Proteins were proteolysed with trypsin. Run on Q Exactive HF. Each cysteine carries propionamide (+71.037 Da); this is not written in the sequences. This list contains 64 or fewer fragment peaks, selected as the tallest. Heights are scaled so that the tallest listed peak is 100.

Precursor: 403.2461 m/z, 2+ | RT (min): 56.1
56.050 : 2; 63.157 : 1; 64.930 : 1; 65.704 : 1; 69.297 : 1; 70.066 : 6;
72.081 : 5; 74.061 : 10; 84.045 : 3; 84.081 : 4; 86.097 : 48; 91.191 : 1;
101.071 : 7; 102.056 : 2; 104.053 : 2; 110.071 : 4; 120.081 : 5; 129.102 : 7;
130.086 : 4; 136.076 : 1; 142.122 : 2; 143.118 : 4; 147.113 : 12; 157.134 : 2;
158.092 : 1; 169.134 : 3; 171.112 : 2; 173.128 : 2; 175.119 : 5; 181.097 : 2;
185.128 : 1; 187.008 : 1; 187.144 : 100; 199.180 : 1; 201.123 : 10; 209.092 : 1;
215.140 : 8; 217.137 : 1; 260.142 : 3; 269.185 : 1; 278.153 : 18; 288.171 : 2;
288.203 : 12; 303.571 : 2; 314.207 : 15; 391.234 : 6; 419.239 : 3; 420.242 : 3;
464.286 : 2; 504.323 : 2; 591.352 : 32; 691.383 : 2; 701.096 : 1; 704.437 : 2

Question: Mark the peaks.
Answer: 74.061 a1+; 84.081 imm. K-NH3; 86.097 imm. L/I; 104.053 imm. M; 129.102 y1-H2O+; 130.086 y1-NH3+; 147.113 y1+; 173.128 internal IS-CO; 187.144 a2+; 201.123 internal IS; 215.140 b2+; 260.142 y2-H2O+; 278.153 y2+; 314.207 internal ISL; 391.234 y3+; 504.323 y4+; 591.352 y5+; 704.437 y6+

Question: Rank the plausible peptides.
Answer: TISLIMK [confident]

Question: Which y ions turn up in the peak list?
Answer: y1, y2, y3, y4, y5 and y6.

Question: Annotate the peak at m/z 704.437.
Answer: m/z 704.437 is assigned as y6+, that is, the last 6 residues (ISLIMK), charge 1+.

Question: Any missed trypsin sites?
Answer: None.